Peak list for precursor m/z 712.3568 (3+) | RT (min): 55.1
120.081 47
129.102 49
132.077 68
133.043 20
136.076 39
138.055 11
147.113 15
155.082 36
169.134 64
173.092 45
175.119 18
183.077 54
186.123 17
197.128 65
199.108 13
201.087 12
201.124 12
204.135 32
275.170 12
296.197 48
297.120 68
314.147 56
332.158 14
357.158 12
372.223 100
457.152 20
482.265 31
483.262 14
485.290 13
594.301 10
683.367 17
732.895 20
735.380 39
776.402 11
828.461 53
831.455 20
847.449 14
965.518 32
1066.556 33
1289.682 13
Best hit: EANC(cam)PVVADITHSLQQPAGK 0.99
Calculated monoisotopic mass: 2134.0477 Da
Mass error: +0.4 ppm
Residues whose order the peaks leave open: E1-A2, N3-V6, A8-I10, S13-Q16
Interpreted peaks: 147.113 y1, 204.135 y2, 275.170 y3, 372.223 y4, 828.461 y8, 965.518 y9, 483.262 y9++, 1066.556 y10, 683.367 y13++, 732.895 y14++, 201.087 b2, 129.102 y1-H2O, 186.123 y2-H2O, 183.077 b2-H2O, 297.120 b3-H2O, 457.152 b4-H2O, 173.092 a2, 169.134 PV-CO internal, 197.128 PV internal, 201.124 SL internal, 296.197 PVV internal, 357.158 C(cam)PV internal, 482.265 PVVAD internal, 133.043 Imm-C(cam)

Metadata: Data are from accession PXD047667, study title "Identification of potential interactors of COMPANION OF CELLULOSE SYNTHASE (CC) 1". The sample derives from Arabidopsis thaliana. Sample conditions: material: seedlings; time: 10 days growth; medium: liquid half-strength Murashige and Skoog with 1% sucrose; extract: microsomal fraction, anti-GFP immunoprecipitation. Protein digestion was performed with trypsin. Fragment spectra were generated by HCD and measured on Q Exactive HF.